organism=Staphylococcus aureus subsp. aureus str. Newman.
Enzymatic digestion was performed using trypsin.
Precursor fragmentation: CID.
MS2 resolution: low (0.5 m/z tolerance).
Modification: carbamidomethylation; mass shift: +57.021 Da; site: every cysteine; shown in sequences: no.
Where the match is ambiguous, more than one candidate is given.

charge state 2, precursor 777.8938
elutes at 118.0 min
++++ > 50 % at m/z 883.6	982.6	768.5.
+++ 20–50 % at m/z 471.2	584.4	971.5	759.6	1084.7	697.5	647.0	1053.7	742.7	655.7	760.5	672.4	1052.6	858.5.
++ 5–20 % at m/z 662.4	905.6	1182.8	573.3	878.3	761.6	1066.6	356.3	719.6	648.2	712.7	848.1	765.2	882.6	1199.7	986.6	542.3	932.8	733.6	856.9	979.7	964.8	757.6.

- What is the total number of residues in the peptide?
  Length: 14 residues.

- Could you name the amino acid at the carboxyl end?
  R, arginine.

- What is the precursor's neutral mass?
  Applying (m/z − 1.00728) × 2 yields 1553.773 Da.

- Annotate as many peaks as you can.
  {"471.2": "y4", "584.4": "y5 +I", "697.5": "y6 +L", "768.5": "y7 +A", "883.6": "y8 +D", "982.6": "y9 +V", "1053.7": "y10 +A", "712.7": "y13^2+ +LQE", "573.3": "b5", "672.4": "b6 +V", "858.5": "b8 +DA", "971.5": "b9 +L", "1084.7": "b10 +I", "1199.7": "b11 +D", "1066.6": "b10-H2O", "356.3": "y3 or b3-NH3"}

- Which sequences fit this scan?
  MLQEAVDALIDNGR(+10)
Match probability: 0.99